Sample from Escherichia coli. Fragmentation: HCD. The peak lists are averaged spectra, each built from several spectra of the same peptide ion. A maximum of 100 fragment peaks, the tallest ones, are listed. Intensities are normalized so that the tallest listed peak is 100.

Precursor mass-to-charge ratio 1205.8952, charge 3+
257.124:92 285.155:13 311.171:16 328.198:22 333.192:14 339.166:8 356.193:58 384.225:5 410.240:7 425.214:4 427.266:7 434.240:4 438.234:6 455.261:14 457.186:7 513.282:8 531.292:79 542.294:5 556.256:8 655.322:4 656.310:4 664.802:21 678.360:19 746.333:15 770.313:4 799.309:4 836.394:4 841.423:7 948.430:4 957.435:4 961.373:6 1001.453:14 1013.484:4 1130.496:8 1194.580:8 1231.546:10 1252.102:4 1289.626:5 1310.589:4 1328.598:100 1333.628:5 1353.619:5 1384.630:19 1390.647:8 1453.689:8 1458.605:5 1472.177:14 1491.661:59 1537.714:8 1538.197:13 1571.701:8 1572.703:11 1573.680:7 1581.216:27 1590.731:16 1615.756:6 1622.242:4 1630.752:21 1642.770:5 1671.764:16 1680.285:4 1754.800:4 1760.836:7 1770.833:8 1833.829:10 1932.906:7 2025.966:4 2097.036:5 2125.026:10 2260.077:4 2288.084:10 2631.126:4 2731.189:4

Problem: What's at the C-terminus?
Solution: Lysine (K)

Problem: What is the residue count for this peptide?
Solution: It has 30 residues.

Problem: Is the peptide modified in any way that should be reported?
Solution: Yes, modified as follows: carbamidomethylation on C24.

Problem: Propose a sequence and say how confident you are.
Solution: ANAVVSMYNYDRPSWTGLVYPTEC[Carbamidomethyl]YFPTWK (confidence 99%)

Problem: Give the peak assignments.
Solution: 333.192 [y2], 434.240 [y3], 531.292 [y4], 678.360 [y5], 841.423 [y6], 1001.453 [y7], 1130.496 [y8], 1231.546 [y9], 1328.598 [y10], 664.802 [y10++], 1491.661 [y11], 746.333 [y11++], 1590.731 [y12], 1760.836 [y14], 1194.580 [y19++], 1252.102 [y20++], 1333.628 [y21++], 1390.647 [y22++], 1472.177 [y23++], 1581.216 [y25++], 1630.752 [y26++], 1680.285 [y27++], 257.124 [b3], 356.193 [b4], 455.261 [b5], 542.294 [b6], 836.394 [b8], 1384.630 [b12], 1754.800 [b15], 2025.966 [b18], 1013.484 [b18++], 2125.026 [b19], 2288.084 [b20], 513.282 [y4-H2O], 1310.589 [y10-H2O], 1622.242 [y26-NH3++], 1671.764 [y27-NH3++], 339.166 [b4-NH3], 438.234 [b5-NH3], 655.322 [b7-H2O], 656.310 [b7-NH3], 948.430 [b17-NH3++], 328.198 [a4], 427.266 [a5], 2097.036 [a19], 2260.077 [a20], 285.155 [NAV internal], 384.225 [NAVV internal]

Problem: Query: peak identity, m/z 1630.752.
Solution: m/z 1630.752 is y26++: the last 26 residues (VSMYNYDRPSWTGLVYPTECYFPTWK), charge 2+.